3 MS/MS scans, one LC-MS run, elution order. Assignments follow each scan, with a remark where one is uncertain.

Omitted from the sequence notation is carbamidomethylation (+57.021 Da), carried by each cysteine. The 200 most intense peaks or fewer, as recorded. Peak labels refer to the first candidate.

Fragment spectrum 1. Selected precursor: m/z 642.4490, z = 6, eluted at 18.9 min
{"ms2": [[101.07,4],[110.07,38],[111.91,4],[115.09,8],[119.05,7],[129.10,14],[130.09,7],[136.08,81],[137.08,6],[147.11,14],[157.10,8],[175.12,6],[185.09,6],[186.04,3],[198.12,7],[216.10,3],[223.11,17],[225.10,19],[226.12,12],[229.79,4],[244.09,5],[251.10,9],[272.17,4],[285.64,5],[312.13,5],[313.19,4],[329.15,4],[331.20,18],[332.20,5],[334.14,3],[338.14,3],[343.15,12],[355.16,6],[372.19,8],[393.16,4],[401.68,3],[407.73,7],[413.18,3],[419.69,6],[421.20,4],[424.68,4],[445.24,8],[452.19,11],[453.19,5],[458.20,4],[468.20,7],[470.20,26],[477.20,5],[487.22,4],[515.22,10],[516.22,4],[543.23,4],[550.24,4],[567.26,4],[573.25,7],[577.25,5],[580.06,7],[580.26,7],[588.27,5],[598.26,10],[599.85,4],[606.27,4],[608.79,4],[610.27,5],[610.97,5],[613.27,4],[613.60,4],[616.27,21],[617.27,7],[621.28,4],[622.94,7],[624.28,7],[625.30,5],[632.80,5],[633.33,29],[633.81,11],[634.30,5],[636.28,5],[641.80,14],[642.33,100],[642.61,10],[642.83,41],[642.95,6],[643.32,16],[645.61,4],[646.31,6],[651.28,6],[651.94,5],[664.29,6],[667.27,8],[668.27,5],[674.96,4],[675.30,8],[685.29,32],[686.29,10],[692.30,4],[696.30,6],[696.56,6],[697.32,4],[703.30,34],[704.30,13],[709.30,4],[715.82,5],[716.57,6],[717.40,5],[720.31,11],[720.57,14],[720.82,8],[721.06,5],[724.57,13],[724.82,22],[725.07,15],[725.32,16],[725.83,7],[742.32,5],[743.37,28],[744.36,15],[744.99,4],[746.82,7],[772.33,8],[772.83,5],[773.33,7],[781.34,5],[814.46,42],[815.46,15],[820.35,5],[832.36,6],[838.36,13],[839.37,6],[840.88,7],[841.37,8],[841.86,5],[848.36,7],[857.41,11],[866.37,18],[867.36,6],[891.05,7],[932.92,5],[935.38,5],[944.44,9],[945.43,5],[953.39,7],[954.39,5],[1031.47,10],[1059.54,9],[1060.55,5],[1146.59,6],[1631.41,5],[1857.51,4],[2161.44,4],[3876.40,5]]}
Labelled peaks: 101.07: Q immonium | 110.07: H immonium | 129.10: y1-H2O+ | 130.09: y1-NH3+ | 136.08: Y immonium | 137.08: Y immonium iso1 | 147.11: y1+ | 157.10: y3-H2O++ | 185.09: internal-SP | 198.12: internal-PQ-CO | 216.10: internal-GGT | 223.11: internal-SY-CO | 225.10: internal-SH | 226.12: internal-PQ | 251.10: internal-SY | 312.13: internal-HSS | 313.19: y3-H2O+ | 331.20: y3+ | 332.20: y3+ iso1 | 343.15: b7-H2O++ | 355.16: internal-PQE | 372.19: y7++ | 413.18: internal-NPSN | 424.68: b8-H2O++ | 445.24: y4+ | 458.20: b4+ | 468.20: b9-H2O++ | 477.20: b9++ | 515.22: b5+ | 588.27: a6+ | 598.26: b6-H2O+ | 616.27: b6+ | 617.27: b6+ iso1 | 646.31: y6+ | 675.30: a7+ | 685.29: b7-H2O+ | 686.29: b7-H2O+ iso1 | 703.30: b7+ | 704.30: b7+ iso1 | 720.31: y14-NH3++ | 720.82: y14-NH3++ iso1 | 743.37: y7+ | 772.33: y15++ | 772.83: y15++ iso1 | 773.33: y15++ iso2 | 832.36: y16-NH3++ | 838.36: a8+ | 839.37: a8+ iso1 | 840.88: y16++ | 848.36: b8-H2O+ | 857.41: y8+ | 866.37: b8+ | 891.05: y25+++ | 932.92: y18++ | 935.38: b9-H2O+ | 944.44: y9+ | 953.39: b9+ | 954.39: b9+ iso1 | 1031.47: y10+
Match: ERDGGTSYSPQEN[+0.9840]SHNHSALHSSNSHSSNPSNNPSK picked at isotope +1
Assignment confidence: less likely
Runners-up: ERDGGTSYSPQENSHN[+0.9840]HSALHSSNSHSSNPSNNPSK picked at isotope +1 (less likely); ERDGGTSYSPQENSHNHSALHSSNSHSSNPSNNPSK picked at isotope +2 (less likely); ERDGGTSYSPQ[+0.9840]ENSHNHSALHSSNSHSSNPSNNPSK picked at isotope +1 (less likely)
Species: Homo sapiens

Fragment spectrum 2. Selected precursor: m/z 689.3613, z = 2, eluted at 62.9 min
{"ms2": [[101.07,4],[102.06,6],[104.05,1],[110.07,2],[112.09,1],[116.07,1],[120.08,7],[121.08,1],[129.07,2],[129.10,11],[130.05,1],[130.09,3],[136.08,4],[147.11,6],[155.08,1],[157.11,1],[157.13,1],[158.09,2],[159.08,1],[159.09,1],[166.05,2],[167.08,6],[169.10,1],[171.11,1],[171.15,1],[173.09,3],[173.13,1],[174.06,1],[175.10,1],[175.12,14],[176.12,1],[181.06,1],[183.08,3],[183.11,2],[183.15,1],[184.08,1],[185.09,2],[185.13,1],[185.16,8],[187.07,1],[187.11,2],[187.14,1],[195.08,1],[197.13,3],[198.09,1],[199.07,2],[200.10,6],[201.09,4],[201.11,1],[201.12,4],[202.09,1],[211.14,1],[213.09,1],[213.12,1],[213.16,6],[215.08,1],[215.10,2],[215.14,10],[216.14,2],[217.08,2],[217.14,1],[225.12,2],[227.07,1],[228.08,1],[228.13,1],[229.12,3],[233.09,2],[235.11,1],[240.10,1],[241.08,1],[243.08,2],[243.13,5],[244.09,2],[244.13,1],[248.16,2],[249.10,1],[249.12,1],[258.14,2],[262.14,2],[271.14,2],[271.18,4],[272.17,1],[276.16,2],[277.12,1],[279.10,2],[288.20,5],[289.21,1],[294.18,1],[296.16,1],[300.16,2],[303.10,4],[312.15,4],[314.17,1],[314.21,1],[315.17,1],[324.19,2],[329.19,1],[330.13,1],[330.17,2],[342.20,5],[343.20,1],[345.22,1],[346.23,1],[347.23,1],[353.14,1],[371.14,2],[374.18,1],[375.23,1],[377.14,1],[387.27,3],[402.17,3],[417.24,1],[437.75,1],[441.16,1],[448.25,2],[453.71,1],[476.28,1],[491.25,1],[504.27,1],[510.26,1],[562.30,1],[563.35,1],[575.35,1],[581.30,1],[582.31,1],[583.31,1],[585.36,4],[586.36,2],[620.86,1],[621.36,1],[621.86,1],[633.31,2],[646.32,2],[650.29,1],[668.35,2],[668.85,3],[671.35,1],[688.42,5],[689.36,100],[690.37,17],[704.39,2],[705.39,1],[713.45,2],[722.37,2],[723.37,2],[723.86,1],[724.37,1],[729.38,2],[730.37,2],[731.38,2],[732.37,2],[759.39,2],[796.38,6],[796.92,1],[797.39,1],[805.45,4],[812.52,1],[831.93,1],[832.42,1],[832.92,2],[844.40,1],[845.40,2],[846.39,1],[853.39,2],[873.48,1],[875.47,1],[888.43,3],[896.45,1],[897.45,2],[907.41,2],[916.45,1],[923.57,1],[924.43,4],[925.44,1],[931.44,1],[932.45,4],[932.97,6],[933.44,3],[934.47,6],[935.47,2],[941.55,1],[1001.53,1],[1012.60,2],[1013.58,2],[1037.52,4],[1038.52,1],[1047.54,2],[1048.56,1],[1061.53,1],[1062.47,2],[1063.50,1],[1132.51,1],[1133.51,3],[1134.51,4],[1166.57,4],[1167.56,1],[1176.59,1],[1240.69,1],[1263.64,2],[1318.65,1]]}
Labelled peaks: 102.06: E immonium | 112.09: R-NH3 immonium | 157.11: y1-H2O+ | 158.09: y1-NH3+ | 173.13: a2+ | 175.12: y1+ | 176.12: y1+ iso1 | 183.11: b2-H2O+ | 201.12: b2+ | 271.18: y2-NH3+ | 288.20: y2+ | 289.21: y2+ iso1 | 312.15: b3-H2O+ | 330.17: b3+ | 375.23: y3+ | 476.28: y4+ | 575.35: y5+ | 704.39: y6+ | 705.39: y6+ iso1 | 805.45: y7+ | 934.47: y8+ | 935.47: y8+ iso1 | 1263.64: y11+
Match: ISELETEVTSLR picked at isotope +1
Assignment confidence: highly likely
Species: Homo sapiens
Order taken from the database: none

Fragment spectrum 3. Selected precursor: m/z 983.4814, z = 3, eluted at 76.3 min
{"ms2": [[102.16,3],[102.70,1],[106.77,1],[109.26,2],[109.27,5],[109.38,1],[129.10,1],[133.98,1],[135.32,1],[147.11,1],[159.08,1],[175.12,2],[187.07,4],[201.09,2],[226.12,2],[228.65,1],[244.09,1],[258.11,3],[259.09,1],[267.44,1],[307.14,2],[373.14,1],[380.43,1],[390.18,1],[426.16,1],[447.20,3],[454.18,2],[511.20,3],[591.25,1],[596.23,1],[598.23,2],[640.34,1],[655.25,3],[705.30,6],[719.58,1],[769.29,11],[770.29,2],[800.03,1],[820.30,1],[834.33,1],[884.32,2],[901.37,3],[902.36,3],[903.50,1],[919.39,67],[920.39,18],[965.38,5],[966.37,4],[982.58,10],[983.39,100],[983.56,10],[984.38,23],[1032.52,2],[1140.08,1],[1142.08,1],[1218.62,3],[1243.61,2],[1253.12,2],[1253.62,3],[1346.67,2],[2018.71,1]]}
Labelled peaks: 159.08: a2+ | 175.12: y1+ | 187.07: b2+ | 244.09: b3+ | 373.14: b4+ | 426.16: b5-H2O+ | 903.50: y7+ | 1032.52: y8+ | 1140.08: y19++ | 1218.62: y10+ | 1243.61: y21-H2O++ | 1346.67: y11+
Match: GEGEAPQSLLTM[+15.9949]EEIQSVEETQIKER picked at isotope +1
Assignment confidence: highly likely
Runners-up: GEGEAPQ[+0.9840]SLLTM[+15.9949]EEIQSVEETQIKER (less likely)
Species: Homo sapiens
Order taken from the database: G1-E2, A5-Q7, S8-I15, S17-V18, E20-E25

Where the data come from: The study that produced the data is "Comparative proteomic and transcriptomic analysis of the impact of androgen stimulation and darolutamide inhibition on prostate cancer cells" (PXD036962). The biological material was derived from Homo sapiens. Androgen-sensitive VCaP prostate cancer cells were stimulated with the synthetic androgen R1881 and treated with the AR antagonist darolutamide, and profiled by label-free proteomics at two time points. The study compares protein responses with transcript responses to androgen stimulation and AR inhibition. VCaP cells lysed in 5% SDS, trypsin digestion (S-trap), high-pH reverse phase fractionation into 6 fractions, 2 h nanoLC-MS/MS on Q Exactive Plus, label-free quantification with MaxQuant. Proteolysis was carried out with trypsin. Spectra were acquired by HCD fragmentation; the instrument was Q Exactive Plus.